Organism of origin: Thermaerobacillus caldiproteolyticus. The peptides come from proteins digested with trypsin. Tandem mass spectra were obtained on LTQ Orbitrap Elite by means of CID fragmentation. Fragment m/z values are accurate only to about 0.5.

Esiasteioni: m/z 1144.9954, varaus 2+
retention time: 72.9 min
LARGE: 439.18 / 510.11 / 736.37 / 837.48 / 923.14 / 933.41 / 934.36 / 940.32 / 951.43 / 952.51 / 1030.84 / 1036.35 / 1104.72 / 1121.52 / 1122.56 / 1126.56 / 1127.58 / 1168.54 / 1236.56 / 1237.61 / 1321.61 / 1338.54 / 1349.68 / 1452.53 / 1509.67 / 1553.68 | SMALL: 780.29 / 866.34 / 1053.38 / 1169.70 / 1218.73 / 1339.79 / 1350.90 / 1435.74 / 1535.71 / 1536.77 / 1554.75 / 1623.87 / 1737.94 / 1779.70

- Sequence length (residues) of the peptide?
  Residues: 19.

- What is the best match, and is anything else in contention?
  1. LDYC[Carbamidomethyl]NNC[Carbamidomethyl]IDGINTPEAYEK (99%)

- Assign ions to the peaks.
  951.43,y8
736.37,y6
1236.56,y11
1121.52,y10
837.48,y7
1338.54,b11
1122.56,y10 isotope
1349.68,y12
1553.68,b13
1237.61,y11 isotope
1168.54,b9
1509.67,y13
952.51,y8 isotope
1452.53,b12
439.18,y3
933.41,y8-H2O
1036.35,b8-NH3
510.11,y4
940.32,b7
1030.84,y17 2+
1779.70,b15
1169.70,b9 isotope
1535.71,b13-H2O
1554.75,b13 isotope
1053.38,b8
1536.77,b13-H2O isotope
1737.94,y15
1623.87,y14
780.29,b6